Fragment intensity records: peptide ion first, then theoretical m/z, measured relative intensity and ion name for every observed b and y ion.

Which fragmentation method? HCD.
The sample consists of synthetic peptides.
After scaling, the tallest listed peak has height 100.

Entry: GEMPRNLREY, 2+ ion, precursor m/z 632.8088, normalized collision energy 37
182.081 23 y1
187.071 82 b2
311.124 2 y2
318.112 6 b3
425.730 3 y6^2
467.225 11 y3
474.257 30 y7^2
477.751 37 b8^2
539.777 100 y8^2
542.272 11 b9^2
571.266 10 b5
580.309 14 y4
604.298 2 y9^2
685.309 16 b6
694.352 40 y5
798.393 14 b7
947.506 4 y7

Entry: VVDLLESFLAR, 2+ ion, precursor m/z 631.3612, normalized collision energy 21
199.144 84 b2
314.171 67 b3
427.255 38 b4
506.309 41 y4
540.339 53 b5
593.341 62 y5
722.383 75 y6
835.467 72 y7
1063.578 100 y9

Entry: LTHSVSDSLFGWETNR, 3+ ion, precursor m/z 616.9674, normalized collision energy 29
175.119 8 y1
215.139 2 b2
289.162 2 y2
352.198 4 b3
353.169 8 y5^2
381.680 1 y6^2
390.210 24 y3
414.198 4 b8^2
439.230 4 b4
455.214 9 y7^2
470.740 1 b9^2
519.252 49 y4
538.298 6 b5
625.330 3 b6
705.331 36 y5
740.357 8 b7
762.353 100 y6
827.389 31 b8
909.421 42 y7
940.473 24 b9
1087.542 6 b10
1144.563 7 b11

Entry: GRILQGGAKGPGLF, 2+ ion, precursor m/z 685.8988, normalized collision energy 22
166.086 2 y1
214.130 4 b2
279.170 2 y2
327.214 3 b3
433.245 20 y4
440.298 8 b4
469.780 2 b10^2
490.266 34 y5
518.307 2 b11^2
546.817 8 b12^2
568.357 13 b5
603.359 100 b13^2
618.361 7 y6
625.378 3 b6
682.399 3 b7
689.398 2 y7
746.420 1 y8
753.437 15 b8
803.441 5 y9
881.532 34 b9
931.500 2 y10
938.553 13 b10

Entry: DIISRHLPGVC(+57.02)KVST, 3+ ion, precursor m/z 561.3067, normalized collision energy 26
120.066 3 y1
207.098 7 y2
229.118 8 b2
306.166 1 y3
342.202 1 b3
361.701 18 b6^2
418.243 43 b7^2
424.221 100 y8^2
434.261 1 y4
466.769 3 b8^2
480.763 6 y9^2
495.280 2 b9^2
544.814 3 b10^2
549.292 8 y10^2
585.336 2 b5
594.292 4 y5
624.830 3 b11^2
627.343 1 y11^2
670.859 15 y12^2
688.877 5 b12^2
693.360 2 y6
722.394 23 b6
727.401 33 y13^2
738.411 8 b13^2
750.381 4 y7
781.927 2 b14^2
835.478 42 b7
847.434 33 y8
960.518 1 y9

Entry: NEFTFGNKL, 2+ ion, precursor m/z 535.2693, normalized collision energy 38
132.102 9 y1
244.093 100 b2
260.197 57 y2
289.668 2 y5^2
340.192 4 y6^2
374.240 21 y3
391.161 37 b3
431.261 55 y4
492.209 3 b4
578.330 54 y5
679.377 48 y6
826.446 32 y7
955.488 2 y8

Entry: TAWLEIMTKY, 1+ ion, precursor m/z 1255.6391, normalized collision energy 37
173.092 12 b2
310.176 21 y2
359.171 100 b3
411.224 9 y3
472.255 35 b4
542.264 6 y4
601.298 29 b5

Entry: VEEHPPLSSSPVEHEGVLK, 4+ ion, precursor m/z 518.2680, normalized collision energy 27
147.113 15 y1
229.118 21 b2
260.197 6 y2
336.522 4 y9^3
341.698 7 y6^2
401.708 9 b7^2
495.220 6 b4
504.280 31 y9^2
525.951 44 y15^3
545.329 4 y5
547.796 10 y10^2
571.637 8 y16^3
591.312 15 y11^2
614.651 43 y17^3
634.828 29 y12^2
657.665 100 y18^3
682.388 10 y6
691.370 6 y13^2
739.896 7 y14^2
788.422 53 y15^2
802.409 5 b7
811.431 13 y7
1007.552 8 y9

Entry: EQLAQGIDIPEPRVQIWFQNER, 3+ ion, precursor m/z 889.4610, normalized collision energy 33
175.119 11 y1
258.108 52 b2
304.162 1 y2
371.193 19 b3
418.204 2 y3
442.230 7 b4
546.263 1 y4
570.288 2 b5
627.310 3 b6
693.331 3 y5
736.891 72 y11^2
740.394 2 b7
801.413 3 y12^2
849.939 76 y13^2
855.421 1 b8
879.411 5 y6
906.481 100 y14^2
963.995 41 y15^2
968.505 1 b9
992.495 3 y7
1020.537 12 y16^2
1049.047 74 y17^2
1113.077 30 y18^2
1120.553 2 y8
1148.595 38 y19^2
1205.137 23 y20^2
1219.622 3 y9
1472.776 1 y11

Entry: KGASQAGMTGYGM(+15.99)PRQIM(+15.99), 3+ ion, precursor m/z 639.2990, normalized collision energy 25
166.053 52 y1
279.137 12 y2
330.679 23 y5^2
404.196 9 y6^2
416.703 6 b9^2
432.707 10 y7^2
445.213 5 b10^2
514.239 8 y8^2
526.745 8 b11^2
542.749 7 y9^2
555.256 24 b12^2
563.297 5 y4
593.273 9 y10^2
600.310 14 b7
628.774 12 b13^2
660.350 100 y5
731.350 16 b8
755.350 5 b15^2
807.385 11 y6
819.380 22 b16^2
832.398 14 b9
864.407 43 y7
875.922 53 b17^2
889.420 32 b10
1027.470 7 y8
1052.483 12 b11
1084.491 9 y9
1109.504 15 b12